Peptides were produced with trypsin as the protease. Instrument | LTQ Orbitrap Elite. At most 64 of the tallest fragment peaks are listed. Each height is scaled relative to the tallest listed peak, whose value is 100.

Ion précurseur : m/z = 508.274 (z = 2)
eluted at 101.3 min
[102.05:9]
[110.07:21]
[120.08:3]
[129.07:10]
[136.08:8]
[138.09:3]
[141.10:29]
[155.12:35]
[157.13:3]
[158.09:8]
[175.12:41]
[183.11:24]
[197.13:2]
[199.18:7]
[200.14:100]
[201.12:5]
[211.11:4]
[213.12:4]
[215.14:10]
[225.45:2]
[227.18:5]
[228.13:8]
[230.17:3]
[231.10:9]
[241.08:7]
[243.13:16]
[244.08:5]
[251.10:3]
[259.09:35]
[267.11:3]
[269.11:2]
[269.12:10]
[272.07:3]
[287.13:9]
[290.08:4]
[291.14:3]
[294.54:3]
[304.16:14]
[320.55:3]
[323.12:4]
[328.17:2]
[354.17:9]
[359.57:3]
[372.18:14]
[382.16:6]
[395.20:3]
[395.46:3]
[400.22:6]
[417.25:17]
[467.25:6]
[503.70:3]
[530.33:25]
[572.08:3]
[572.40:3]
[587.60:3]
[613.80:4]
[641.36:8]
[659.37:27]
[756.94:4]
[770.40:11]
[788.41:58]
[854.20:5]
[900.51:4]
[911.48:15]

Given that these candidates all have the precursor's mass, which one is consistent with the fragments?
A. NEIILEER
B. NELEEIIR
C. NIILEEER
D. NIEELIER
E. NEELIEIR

D
A count of matched b and y ions gives 3 for A, 3 for B, 4 for C, 7 for D and 3 for E.

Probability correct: 0.99
Marked peaks:
* 102.05 = imm(E)
* 158.09 = y1-NH3
* 175.12 = y1
* 199.18 = internal-LI-CO
* 200.14 = a2
* 211.11 = b2-NH3
* 215.14 = internal-IE-CO
* 227.18 = internal-LI
* 228.13 = b2
* 231.10 = internal-EE-CO
* 241.08 = internal-EE-H2O
* 243.13 = internal-IE
* 259.09 = internal-EE
* 287.13 = y2-NH3
* 304.16 = y2
* 354.17 = internal-IEE-H2O
* 372.18 = internal-IEE
* 400.22 = y3-NH3
* 417.25 = y3
* 530.33 = y4
* 641.36 = y5-H2O
* 659.37 = y5
* 770.40 = y6-H2O
* 788.41 = y6